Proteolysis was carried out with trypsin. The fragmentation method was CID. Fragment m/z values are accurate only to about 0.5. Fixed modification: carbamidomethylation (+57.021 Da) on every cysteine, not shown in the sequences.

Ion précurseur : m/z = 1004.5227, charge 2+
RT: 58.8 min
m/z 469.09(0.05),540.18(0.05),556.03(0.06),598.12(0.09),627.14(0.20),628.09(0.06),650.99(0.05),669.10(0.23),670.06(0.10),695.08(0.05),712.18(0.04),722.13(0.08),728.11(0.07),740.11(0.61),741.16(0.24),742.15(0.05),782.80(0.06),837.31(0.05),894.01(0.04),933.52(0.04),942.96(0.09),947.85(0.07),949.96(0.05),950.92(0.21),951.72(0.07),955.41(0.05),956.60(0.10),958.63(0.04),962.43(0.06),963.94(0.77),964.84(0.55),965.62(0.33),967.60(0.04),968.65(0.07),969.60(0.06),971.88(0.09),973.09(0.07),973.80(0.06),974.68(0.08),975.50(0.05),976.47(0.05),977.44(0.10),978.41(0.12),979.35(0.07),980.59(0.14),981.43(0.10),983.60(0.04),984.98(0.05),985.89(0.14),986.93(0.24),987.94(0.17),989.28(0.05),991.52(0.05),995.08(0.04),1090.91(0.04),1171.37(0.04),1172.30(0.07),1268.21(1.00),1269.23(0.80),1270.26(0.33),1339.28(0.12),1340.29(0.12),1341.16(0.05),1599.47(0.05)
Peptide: EAAIAAAAAPPPADAPTIFDK [0.90]
Mods: none; Monoisotopic mass: 2007.0313 Da; Explained intensity: 41%; Bond coverage: 6 of 20; Residues the ladder does not order: E1-A7, A13-I18, F19-K21
Peak annotations: y9 at 977.44; y11 at 1171.37; y12 at 1268.21; y13 at 1339.28; b7 at 598.12; b8 at 669.10; b9 at 740.11; b10 at 837.31; b18 at 1599.47; b8-H2O at 650.99; b9-H2O at 722.13; a9 at 712.18; b8 isotope at 670.06; b9 isotope at 741.16; y12 isotope at 1269.23; y13 isotope at 1340.29